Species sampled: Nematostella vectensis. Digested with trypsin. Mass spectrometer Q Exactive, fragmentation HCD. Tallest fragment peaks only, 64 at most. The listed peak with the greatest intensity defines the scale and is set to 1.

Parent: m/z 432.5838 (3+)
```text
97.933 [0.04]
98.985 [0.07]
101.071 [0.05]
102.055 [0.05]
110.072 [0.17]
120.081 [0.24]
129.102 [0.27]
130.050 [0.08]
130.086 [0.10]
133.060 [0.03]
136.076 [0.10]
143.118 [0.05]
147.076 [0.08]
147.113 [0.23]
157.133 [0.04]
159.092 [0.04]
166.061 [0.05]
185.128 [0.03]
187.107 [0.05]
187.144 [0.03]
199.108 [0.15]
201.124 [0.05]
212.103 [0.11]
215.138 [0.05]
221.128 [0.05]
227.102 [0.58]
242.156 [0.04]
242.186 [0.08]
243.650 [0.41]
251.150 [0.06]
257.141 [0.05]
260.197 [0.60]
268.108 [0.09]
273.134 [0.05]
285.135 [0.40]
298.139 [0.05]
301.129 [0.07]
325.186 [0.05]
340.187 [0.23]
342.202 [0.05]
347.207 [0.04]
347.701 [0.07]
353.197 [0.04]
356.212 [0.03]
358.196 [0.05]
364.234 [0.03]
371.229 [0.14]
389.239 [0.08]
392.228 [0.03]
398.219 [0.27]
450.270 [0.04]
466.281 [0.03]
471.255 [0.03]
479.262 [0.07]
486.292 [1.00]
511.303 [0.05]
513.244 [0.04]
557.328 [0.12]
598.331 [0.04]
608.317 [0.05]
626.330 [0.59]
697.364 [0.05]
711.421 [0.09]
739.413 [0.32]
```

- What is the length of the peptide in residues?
  The peptide has 11 residues.

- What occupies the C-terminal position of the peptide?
  Lysine, i.e. K.

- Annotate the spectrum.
  486.292 is y4 | 260.197 is y2 | 626.330 is b5 | 227.102 is internal-PE | 243.650 is y4 2+ | 285.135 is b2 | 739.413 is b6 | 398.219 is b3 | 129.102 is y1-H2O | 120.081 is imm(F) | 340.187 is internal-PEL | 147.113 is y1 | 110.072 is imm(H) | 199.108 is internal-PE-CO | 371.229 is y3-H2O | 557.328 is y5 | 130.086 is y1-NH3 | 711.421 is a6 | 389.239 is y3 | 242.186 is y2-H2O | 479.262 is internal-HLLD | 251.150 is internal-HL | 102.055 is imm(E) | 608.317 is b5-H2O | 257.141 is a2 | 298.139 is internal-APE | 342.202 is internal-LLD | 511.303 is b4 | 157.133 is internal-LA-CO | 598.331 is a5 | 364.234 is internal-HLL | 185.128 is internal-LA

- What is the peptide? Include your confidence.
  FHLLDLAPELK
Chance of being right: 0.99